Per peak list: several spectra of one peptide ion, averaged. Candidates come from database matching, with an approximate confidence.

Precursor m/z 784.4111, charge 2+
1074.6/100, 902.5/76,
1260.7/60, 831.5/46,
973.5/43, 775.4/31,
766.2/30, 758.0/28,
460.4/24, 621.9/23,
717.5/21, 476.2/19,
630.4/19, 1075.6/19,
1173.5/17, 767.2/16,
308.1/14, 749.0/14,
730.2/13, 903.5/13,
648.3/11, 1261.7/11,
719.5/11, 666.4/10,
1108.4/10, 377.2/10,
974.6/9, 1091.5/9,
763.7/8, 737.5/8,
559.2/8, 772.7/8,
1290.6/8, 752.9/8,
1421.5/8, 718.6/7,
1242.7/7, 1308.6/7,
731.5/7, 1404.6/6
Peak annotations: [(1074.6, "y11"), (902.5, "y9"), (1260.7, "y13"), (831.5, "y8"), (973.5, "y10"), (775.4, "precursor-H2O^2"), (460.4, "y4"), (621.9, "y13-H2O^2"), (717.5, "y7"), (476.2, "b4-H2O"), (630.4, "y6"), (1075.6, "y11 M+1"), (308.1, "b2"), (903.5, "y9 M+1"), (648.3, "b6-H2O"), (1261.7, "y13 M+1"), (666.4, "b6"), (1108.4, "b11"), (377.2, "b3-H2O"), (974.6, "y10 M+1"), (1091.5, "b11-NH3"), (1290.6, "b13-H2O"), (1421.5, "b14"), (718.6, "y7 M+1"), (1242.7, "y13-H2O"), (1308.6, "b13"), (1404.6, "b14-NH3")]
ID: FC(cam)SVTAANSGLSILK - 99%
Molecular formula: C68H114N18O22S; Protein's organism: Schizosaccharomyces pombe; Order not shown by the fragments: F1-C2, S3-V4, G10-L11, S12-I13

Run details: Species: Schizosaccharomyces pombe. The peptide ions were fragmented by CID. The fragment scans are low resolution (about ±0.5 m/z).